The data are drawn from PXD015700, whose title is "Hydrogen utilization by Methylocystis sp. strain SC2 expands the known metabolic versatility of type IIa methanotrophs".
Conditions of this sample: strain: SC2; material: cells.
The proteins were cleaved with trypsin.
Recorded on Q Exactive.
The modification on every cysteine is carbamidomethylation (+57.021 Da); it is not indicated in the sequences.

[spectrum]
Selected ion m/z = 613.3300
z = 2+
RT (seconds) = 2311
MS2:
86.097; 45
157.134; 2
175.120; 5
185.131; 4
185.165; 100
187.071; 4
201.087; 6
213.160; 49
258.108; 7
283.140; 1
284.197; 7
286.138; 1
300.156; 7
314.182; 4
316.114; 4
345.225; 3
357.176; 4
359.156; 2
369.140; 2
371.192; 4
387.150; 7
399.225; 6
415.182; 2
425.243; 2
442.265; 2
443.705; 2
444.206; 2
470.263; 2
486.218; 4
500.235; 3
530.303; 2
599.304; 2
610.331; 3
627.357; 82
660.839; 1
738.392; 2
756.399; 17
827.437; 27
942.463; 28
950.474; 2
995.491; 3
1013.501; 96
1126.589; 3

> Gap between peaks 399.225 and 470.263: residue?
The match is alanine (A): gap 71.038, residue mass 71.037.

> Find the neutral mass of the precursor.
Neutral mass: 1224.645 Da; formula: (m/z − 1.00728) × 2.

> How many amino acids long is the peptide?
Length: 12 residues.

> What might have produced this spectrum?
1. VIADAEPGQGLR 0.99

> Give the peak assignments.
{"175.120": "y(1)", "345.225": "y(3)", "530.303": "y(5)", "627.357": "y(6)", "314.182": "y(6)++", "756.399": "y(7)", "827.437": "y(8)", "942.463": "y(9)", "1013.501": "y(10)", "1126.589": "y(11)", "213.160": "b(2)", "284.197": "b(3)", "399.225": "b(4)", "470.263": "b(5)", "599.304": "b(6)", "610.331": "y(6)-NH3", "738.392": "y(7)-H2O", "995.491": "y(10)-H2O", "185.165": "a(2)", "442.265": "a(5)", "187.071": "AD internal", "201.087": "AE internal", "258.108": "ADA internal", "283.140": "PGQ internal", "300.156": "IAD internal", "316.114": "DAE internal", "371.192": "IADA internal", "387.150": "ADAE internal", "86.097": "Imm-L/I"}

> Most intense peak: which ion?
The peak at m/z 185.165 is a(2): the first 2 residues (VI), charge 1+, minus CO.

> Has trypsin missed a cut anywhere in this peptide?
None.

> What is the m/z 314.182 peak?
Peak at m/z 314.182, assigned y(6)++: the last 6 residues (PGQGLR), charge 2+.

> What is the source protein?
CoA ester lyase (F7D13_08885, A0ABX6EJL8, Methylocystis rosea), residues 204 to 215 (shared; other genes: 1).